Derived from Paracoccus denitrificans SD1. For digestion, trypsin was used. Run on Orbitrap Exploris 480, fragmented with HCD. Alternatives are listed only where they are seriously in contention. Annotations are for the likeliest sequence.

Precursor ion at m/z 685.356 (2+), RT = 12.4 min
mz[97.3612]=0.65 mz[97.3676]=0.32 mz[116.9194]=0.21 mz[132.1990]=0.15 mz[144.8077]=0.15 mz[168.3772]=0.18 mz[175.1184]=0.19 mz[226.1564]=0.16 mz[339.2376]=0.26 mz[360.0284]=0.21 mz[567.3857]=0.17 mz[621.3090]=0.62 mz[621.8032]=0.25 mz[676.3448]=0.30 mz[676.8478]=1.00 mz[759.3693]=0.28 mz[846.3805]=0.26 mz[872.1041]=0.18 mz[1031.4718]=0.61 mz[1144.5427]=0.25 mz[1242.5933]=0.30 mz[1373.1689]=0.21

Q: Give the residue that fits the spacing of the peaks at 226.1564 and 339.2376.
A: The separation is 113.0812, consistent with leucine or isoleucine (L/I) at residue mass 113.0841.

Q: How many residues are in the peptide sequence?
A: 13 residues.

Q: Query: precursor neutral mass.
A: That works out to 1368.697 Da: (m/z − 1.00728) × 2.

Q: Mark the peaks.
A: 175.1184 y1 | 226.1564 b2 | 339.2376 b3 | 621.3090 y12 2+ | 676.3448 p-H2O 2+ | 676.8478 p-NH3 2+ | 759.3693 y7 | 846.3805 y8 | 1031.4718 y10 | 1144.5427 y11

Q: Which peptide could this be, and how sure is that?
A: KPIGQSPAEDATR
Certainty: secure, 99%

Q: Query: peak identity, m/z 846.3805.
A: m/z 846.3805 is labelled y8, which refers to the last 8 residues (SPAEDATR), charge 1+.

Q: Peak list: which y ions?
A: y1, y7, y8, y10, y11 and y12.